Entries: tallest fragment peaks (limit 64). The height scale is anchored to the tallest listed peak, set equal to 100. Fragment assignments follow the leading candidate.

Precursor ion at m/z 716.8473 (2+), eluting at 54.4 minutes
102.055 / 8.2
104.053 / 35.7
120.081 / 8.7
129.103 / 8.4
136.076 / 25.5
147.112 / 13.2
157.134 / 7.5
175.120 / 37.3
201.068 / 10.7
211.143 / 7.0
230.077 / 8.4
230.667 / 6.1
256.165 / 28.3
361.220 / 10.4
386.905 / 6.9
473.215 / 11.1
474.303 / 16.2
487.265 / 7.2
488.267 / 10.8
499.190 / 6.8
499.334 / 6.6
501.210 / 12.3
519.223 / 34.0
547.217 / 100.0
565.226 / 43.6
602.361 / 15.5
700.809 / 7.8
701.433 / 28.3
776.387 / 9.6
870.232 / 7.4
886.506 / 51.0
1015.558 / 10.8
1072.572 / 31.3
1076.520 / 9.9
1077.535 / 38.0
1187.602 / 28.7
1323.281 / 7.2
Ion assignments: immonium E (102.055), immonium M (104.053), y1 (175.120), y3 (361.220), y4 (474.303), y5 (602.361), y6 (701.433), y8 (886.506), y9 (1015.558), y10 (1072.572), y11 (1187.602)
Peptide candidates:
1. MNDGEGQVQLSVR (firm)
Modified residues: none
Precursor error: +1.7 ppm
Intensity explained: 38%
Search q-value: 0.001
Precursor neutral mass: 1431.680 Da

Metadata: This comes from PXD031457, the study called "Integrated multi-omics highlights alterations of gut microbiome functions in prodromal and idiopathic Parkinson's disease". Experimental condition: organism: human gut metagenome; material: feces. Proteolytic enzyme: trypsin. Acquisition was done on Q Exactive HF.